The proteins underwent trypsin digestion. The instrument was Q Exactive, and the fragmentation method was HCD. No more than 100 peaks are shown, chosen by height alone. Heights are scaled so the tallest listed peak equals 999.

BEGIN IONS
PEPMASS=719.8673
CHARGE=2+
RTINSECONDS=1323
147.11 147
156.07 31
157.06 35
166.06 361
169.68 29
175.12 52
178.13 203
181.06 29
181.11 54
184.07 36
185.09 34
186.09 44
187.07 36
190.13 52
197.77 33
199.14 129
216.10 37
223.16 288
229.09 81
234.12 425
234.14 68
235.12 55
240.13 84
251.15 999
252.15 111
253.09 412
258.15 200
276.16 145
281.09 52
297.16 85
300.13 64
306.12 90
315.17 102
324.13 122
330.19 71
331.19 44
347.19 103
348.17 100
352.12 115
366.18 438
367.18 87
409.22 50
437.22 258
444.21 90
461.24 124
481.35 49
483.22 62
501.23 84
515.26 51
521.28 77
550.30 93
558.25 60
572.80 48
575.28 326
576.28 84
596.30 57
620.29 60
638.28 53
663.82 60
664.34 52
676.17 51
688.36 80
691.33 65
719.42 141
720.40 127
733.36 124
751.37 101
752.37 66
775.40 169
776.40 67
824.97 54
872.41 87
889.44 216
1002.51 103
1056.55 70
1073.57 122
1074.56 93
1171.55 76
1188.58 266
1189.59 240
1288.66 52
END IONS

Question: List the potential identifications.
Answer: LHDALNSINNAEK (prob. 0.99)

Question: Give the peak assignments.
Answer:
mz,ion
147.11,y1
276.16,y2
347.19,y3
461.24,y4
575.28,y5
688.36,y6
775.40,y7
889.44,y8
1002.51,y9
1073.57,y10
1188.58,y11
251.15,b2
366.18,b3
437.22,b4
550.30,b5
664.34,b6
751.37,b7
258.15,y2-H2O
444.21,y4-NH3
558.25,y5-NH3
872.41,y8-NH3
1171.55,y11-NH3
348.17,b3-H2O
733.36,b7-H2O
223.16,a2
409.22,a4
186.09,int. NA
187.07,int. DA
229.09,int. NN
253.09,int. HD
297.16,int. LNS-H2O
300.13,int. NNA
315.17,int. LNS
324.13,int. HDA
252.15,b2+i
367.18,b3+i
576.28,y5+i
752.37,b7+i
776.40,y7+i
1189.59,y11+i